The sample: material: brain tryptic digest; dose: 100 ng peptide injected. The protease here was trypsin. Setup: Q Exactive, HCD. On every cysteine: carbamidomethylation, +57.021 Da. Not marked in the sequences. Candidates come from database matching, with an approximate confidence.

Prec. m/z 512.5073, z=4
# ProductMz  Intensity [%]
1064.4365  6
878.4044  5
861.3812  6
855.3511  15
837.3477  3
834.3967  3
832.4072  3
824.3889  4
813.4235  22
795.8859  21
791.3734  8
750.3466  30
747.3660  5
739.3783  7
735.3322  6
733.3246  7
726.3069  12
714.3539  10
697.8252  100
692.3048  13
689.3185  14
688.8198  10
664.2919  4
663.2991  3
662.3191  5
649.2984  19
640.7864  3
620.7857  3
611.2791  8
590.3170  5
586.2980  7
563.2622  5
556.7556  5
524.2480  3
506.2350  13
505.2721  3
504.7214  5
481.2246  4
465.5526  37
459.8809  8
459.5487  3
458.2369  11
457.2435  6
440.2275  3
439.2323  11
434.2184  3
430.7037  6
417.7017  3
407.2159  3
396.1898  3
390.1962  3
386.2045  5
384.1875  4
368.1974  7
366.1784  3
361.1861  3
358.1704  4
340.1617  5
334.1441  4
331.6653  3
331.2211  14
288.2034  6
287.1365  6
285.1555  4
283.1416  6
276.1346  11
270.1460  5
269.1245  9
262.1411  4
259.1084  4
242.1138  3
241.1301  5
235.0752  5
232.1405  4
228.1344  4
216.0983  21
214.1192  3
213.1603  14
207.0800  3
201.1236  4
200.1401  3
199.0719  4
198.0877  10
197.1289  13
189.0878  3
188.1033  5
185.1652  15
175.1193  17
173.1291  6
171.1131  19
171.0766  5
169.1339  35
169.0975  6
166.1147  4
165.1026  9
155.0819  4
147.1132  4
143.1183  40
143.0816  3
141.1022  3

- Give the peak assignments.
  141.1022,int. AP-CO
143.1183,a2
155.0819,int. PG
166.1147,y2²⁺
169.0975,int. AP
169.1339,int. PV-CO
171.1131,b2
175.1193,y1
188.1033,int. NT-CO
197.1289,int. PV
198.0877,int. NT-H2O
214.1192,int. VN
216.0983,int. NT
269.1245,int. NTA-H2O
270.1460,int. TAP
283.1416,int. PGQ
285.1555,b3
287.1365,int. NTA
331.2211,y2
331.6653,y5²⁺
368.1974,b4-H2O
384.1875,int. NTAP
386.2045,b4
439.2323,b5-H2O
457.2435,b5
465.5526,y12³⁺
506.2350,y8²⁺
556.7556,y9²⁺
620.7857,y10²⁺
640.7864,y11-NH3²⁺
649.2984,y11²⁺
662.3191,y5
688.8198,y12-H2O²⁺
689.3185,y12-NH3²⁺
697.8252,y12²⁺
747.3660,y13²⁺
795.8859,y14²⁺

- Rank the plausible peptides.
  AVNTAPVPGQTPHDESDRR
Confidence in the match: firm, 99%

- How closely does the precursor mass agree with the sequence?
  Compared with the calculated m/z (512.5042), the error amounts to +6.0 ppm.

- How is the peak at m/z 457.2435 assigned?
  The ion at m/z 457.2435 is b5, corresponding to the first 5 residues (AVNTA), charge 1+.

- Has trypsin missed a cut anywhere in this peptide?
  The peptide has 1, after R18.

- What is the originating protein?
  Synaptotagmin-7 (Syt7, Q9R0N7), residues 79 to 97.